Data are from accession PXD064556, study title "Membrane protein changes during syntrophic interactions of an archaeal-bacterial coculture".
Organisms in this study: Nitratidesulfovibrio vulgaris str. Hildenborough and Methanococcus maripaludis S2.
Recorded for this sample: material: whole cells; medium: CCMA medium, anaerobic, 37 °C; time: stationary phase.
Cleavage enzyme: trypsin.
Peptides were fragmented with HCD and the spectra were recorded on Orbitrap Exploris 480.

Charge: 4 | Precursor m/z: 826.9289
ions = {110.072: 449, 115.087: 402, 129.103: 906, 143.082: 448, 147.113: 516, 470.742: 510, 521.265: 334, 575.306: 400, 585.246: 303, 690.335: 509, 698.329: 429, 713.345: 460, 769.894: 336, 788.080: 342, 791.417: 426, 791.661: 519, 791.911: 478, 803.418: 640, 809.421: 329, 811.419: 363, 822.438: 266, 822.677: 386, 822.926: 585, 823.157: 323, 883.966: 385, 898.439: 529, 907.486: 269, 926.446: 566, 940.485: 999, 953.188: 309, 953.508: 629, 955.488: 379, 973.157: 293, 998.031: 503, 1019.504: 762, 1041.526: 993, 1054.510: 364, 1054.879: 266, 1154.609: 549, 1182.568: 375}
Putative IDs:
#1 AASSMHLLDQQKDLDAALEILTHLDGELEK (99%)
Modifications: none
Molecular formula: C142H234N38O50S
Precursor mass error: +6.3 ppm
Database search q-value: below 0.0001
From protein: H(2)-forming methylenetetrahydromethanopterin dehydrogenase related protein (hmdII, Q6LWJ3)
Precursor neutral mass: 3303.686 Da
Stretches of unproven order: S3-H6, D15-A17, L18-E19, G26-E29
Annotation: 110.072 (imm. H); 115.087 (a2); 129.103 (y1-18); 143.082 (b2); 147.113 (y1); 470.742 (y8(2+)); 521.265 (y9(2+)); 575.306 (y5); 585.246 (b6); 690.335 (y6); 698.329 (b7); 713.345 (b13(2+)); 769.894 (b14(2+)); 803.418 (y7); 811.419 (b8); 822.677 (parent-17(4+)); 822.926 (parent-17(4+) isotope); 883.966 (y16(2+)); 898.439 (b17(2+)); 907.486 (y24(3+)); 926.446 (b9); 940.485 (y8); 998.031 (y18(2+)); 1019.504 (b19(2+)); 1041.526 (y9); 1054.510 (b10); 1054.879 (y28(3+)); 1154.609 (y10); 1182.568 (b11)